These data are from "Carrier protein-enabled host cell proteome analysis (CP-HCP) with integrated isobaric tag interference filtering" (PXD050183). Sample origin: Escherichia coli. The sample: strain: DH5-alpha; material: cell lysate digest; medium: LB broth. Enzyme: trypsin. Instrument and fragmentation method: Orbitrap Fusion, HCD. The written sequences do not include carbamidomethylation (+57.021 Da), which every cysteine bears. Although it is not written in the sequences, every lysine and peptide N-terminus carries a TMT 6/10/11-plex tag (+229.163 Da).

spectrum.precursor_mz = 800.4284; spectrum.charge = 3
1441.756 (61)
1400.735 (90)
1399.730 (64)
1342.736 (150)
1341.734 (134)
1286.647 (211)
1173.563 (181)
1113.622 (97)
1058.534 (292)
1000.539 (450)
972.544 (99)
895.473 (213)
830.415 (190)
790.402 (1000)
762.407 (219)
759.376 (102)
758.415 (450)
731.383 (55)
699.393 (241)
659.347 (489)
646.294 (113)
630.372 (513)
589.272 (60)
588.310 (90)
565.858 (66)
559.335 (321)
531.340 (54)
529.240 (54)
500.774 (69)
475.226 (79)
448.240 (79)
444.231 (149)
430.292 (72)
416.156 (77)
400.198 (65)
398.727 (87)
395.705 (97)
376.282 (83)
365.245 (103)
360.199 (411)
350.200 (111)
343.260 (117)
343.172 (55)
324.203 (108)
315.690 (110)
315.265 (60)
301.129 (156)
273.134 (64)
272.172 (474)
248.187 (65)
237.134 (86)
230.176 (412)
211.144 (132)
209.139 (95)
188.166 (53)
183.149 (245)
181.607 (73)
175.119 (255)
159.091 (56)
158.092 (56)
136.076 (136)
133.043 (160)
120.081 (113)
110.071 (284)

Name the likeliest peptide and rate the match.
LSEACPLILDYHVALDNAR
Match probability: 99%

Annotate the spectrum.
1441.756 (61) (unknown)
1400.735 (90) (y12+ 13C)
1399.730 (64) (y12+)
1342.736 (150) (b10+ 13C)
1341.734 (134) (b10+)
1286.647 (211) (y11+)
1173.563 (181) (y10+)
1113.622 (97) (b8+)
1058.534 (292) (y9+)
1000.539 (450) (b7+)
972.544 (99) (a7+)
895.473 (213) (y8+)
830.415 (190) (unknown)
790.402 (1000) (b5+)
762.407 (219) (unknown)
759.376 (102) (unknown)
758.415 (450) (y7+)
731.383 (55) (unknown)
699.393 (241) (unknown)
659.347 (489) (y6+)
646.294 (113) (unknown)
630.372 (513) (b4+)
589.272 (60) (unknown)
588.310 (90) (y5+)
565.858 (66) (unknown)
559.335 (321) (unknown)
531.340 (54) (unknown)
529.240 (54) (internal LDYH)
500.774 (69) (unknown)
475.226 (79) (y4+)
448.240 (79) (y8++)
444.231 (149) (unknown)
430.292 (72) (unknown)
416.156 (77) (internal DYH)
400.198 (65) (internal YHV)
398.727 (87) (unknown)
395.705 (97) (unknown)
376.282 (83) (unknown)
365.245 (103) (unknown)
360.199 (411) (y3+)
350.200 (111) (unknown)
343.260 (117) (unknown)
343.172 (55) (y3-NH3+)
324.203 (108) (unknown)
315.690 (110) (unknown)
315.265 (60) (unknown)
301.129 (156) (internal YH)
273.134 (64) (internal YH-CO)
272.172 (474) (unknown)
248.187 (65) (unknown)
237.134 (86) (internal HV)
230.176 (412) (unknown)
211.144 (132) (internal PL)
209.139 (95) (internal HV-CO)
188.166 (53) (unknown)
183.149 (245) (internal PL-CO)
181.607 (73) (unknown)
175.119 (255) (y1+)
159.091 (56) (unknown)
158.092 (56) (y1-NH3+)
136.076 (136) (imm. Y)
133.043 (160) (imm. C(cam))
120.081 (113) (unknown)
110.071 (284) (imm. H)

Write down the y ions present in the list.
y1, y3, y4, y5, y6, y7, y8, y9, y10, y11 and y12.

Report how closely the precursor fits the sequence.
Error in ppm: +4.8 (calculated m/z 800.4245).